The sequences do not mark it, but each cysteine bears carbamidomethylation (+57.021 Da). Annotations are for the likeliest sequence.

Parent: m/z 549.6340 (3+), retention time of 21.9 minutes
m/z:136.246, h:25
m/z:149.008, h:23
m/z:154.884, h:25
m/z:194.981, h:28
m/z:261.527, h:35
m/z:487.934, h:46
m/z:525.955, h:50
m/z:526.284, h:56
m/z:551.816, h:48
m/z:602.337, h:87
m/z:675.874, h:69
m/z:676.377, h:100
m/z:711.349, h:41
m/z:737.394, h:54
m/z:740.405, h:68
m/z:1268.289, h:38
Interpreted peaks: 551.82 (y11(2+)), 602.34 (y12(2+)), 675.87 (y13(2+)), 525.96 (y15(3+)), 676.38 (y13(2+)+i)
Possible peptides:
#1 APQFTGGGIVHGPRPR (prob. 60%)
#2 none of these (prob. 40%)

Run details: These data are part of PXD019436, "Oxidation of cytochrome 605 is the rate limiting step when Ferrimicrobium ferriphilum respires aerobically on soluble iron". Sample: Ferrimicrobium acidiphilum DSM 19497. Experimental condition: strain: DSM 19497; material: cells. The peptides come from proteins digested with trypsin. Data were collected with HCD fragmentation on Orbitrap Fusion.